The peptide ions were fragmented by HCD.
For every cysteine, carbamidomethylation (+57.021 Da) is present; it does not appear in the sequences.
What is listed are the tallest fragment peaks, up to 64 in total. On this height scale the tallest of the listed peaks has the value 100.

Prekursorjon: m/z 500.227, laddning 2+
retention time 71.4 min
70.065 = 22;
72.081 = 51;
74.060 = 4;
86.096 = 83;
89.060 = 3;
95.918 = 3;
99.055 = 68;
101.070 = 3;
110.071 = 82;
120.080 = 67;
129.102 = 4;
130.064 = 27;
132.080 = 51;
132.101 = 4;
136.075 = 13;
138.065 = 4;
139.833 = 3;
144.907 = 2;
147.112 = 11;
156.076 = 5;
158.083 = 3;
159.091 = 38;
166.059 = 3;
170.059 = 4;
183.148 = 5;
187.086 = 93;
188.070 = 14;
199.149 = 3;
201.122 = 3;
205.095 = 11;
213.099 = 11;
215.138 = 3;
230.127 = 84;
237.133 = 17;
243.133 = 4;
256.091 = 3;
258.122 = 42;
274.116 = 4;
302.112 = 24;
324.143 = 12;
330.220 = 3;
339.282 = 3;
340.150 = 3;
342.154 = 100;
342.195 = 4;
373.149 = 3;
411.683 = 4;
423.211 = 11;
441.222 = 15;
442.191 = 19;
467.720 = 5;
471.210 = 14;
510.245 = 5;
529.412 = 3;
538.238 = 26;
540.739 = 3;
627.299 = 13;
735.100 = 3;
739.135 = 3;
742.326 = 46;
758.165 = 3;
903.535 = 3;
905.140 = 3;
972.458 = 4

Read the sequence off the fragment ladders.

The precursor sits at m/z 500.227 with charge 2+, so the neutral mass is 998.439 Da.

y ladder as read from the C-terminus, with water plus a proton (19.018) as the base:
y1 205.095: +186.077 = W
y2 342.154: +137.059 = H
y3 441.222: +99.068 = V
y4 627.299: +186.077 = W
y5 742.326: +115.027 = D
What remains between the final y ion and the whole peptide (MH+)? 257.12 = a gap (could be A + W, or E + K, or E + Q, in either order)

Starting from a proton (1.007), the b series reads from the N-terminus:
b2 258.122: +257.115 = a gap (could be A + W, or E + Q, in either order)
b3 373.149: +115.027 = D

Putting the steps together: [257.115 Da]DWVHW. This is not a full sequence.

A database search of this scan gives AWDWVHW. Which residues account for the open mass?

- AW: calculated 257.116, observed 257.115
Whole peptide: calculated 998.440 Da, measured 998.439.

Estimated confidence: very strong
Interpreted peaks: imm. V at 72.081 | imm. H at 110.071 | imm. W at 159.091 | y1-18 at 187.086 | y1 at 205.095 | a2 at 230.127 | internal VH at 237.133 | b2 at 258.122 | internal WD-28 at 274.116 | internal WD at 302.112 | y2-18 at 324.143 | y2 at 342.154 | b3 at 373.149 | y3-18 at 423.211 | y3 at 441.222 | internal DWVH at 538.238 | y4 at 627.299 | y5 at 742.326